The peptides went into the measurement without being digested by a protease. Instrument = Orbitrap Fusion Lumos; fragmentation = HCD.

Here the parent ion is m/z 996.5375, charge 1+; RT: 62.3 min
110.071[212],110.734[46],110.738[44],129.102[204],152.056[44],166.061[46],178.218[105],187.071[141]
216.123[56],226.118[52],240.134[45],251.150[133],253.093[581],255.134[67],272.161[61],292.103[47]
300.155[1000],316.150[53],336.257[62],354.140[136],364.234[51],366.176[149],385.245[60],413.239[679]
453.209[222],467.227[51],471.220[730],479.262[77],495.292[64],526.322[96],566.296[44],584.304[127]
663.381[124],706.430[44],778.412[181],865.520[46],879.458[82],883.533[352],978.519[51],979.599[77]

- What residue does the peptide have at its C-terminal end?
  Valine, written V.

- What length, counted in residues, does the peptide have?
  It contains 9 residues.

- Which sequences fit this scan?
  DALLIHDTV
Match probability: 99%
Alternatives: none close

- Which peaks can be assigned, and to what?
  300.155 -> b3, 471.220 -> y4, 413.239 -> b4, 253.093 -> internal-HD, 453.209 -> y4-H2O, 110.071 -> imm(H), 778.412 -> b7, 366.176 -> internal-IHD, 187.071 -> b2, 354.140 -> internal-HDT, 251.150 -> internal-IH, 584.304 -> y5, 663.381 -> b6, 526.322 -> b5, 879.458 -> b8, 479.262 -> internal-LIHD, 272.161 -> a3, 385.245 -> a4, 316.150 -> y3-H2O, 467.227 -> internal-IHDT, 978.519 -> precursor-H2O, 364.234 -> internal-LIH, 566.296 -> y5-H2O

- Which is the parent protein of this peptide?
  ATP-dependent RNA helicase DHX58 (DHX58, Q96C10), residues 289 to 297.

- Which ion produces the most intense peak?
  m/z 300.155 represents b3, namely the first 3 residues (DAL), charge 1+.

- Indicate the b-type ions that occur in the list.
  b2, b3, b4, b5, b6, b7 and b8.

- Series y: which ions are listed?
  y4 and y5.